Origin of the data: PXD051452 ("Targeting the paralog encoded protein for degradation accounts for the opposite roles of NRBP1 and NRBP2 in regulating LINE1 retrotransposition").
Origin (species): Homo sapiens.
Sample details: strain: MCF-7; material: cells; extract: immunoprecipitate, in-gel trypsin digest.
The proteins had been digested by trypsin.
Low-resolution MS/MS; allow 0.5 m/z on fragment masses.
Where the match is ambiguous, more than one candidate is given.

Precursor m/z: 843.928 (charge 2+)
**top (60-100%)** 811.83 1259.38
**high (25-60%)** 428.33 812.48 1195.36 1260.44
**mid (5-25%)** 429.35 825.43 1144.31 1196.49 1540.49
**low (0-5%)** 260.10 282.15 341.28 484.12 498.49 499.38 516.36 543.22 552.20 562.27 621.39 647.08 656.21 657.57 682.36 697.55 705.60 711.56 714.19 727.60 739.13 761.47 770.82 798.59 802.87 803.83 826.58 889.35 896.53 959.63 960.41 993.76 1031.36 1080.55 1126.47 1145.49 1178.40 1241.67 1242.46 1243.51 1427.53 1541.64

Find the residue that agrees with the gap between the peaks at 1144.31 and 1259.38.
Taking the difference yields 115.07, in agreement with aspartate (D), residue mass 115.03.

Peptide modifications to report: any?
Yes. The peptide carries the following: oxidation on M3.

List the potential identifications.
REM[Oxidation]EAQQAALDPALK - almost certain, 99%

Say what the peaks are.
| m/z | ion |
|---|---|
| 260.10 | y2+ |
| 428.33 | y4+ |
| 429.35 | y4+ 13C |
| 516.36 | b9++ |
| 543.22 | y5+ |
| 562.27 | b4+ |
| 761.47 | b6+ |
| 770.82 | b14++ |
| 798.59 | y8+ |
| 889.35 | b7+ |
| 960.41 | b8+ |
| 1031.36 | b9+ |
| 1144.31 | b10+ |
| 1145.49 | b10+ 13C |
| 1241.67 | b11-H2O+ |
| 1242.46 | b11-NH3+ |
| 1243.51 | b11-NH3+ 13C |
| 1259.38 | b11+ |
| 1260.44 | b11+ 13C |
| 1540.49 | b14+ |
| 1541.64 | b14+ 13C |

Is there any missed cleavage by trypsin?
The sequence shows 1: after R1.

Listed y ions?
y2, y4, y5 and y8.

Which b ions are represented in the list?
b4, b6, b7, b8, b9, b10, b11 and b14.

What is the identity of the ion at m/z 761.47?
m/z 761.47 = b6+; the first 6 residues (REMEAQ), charge 1+.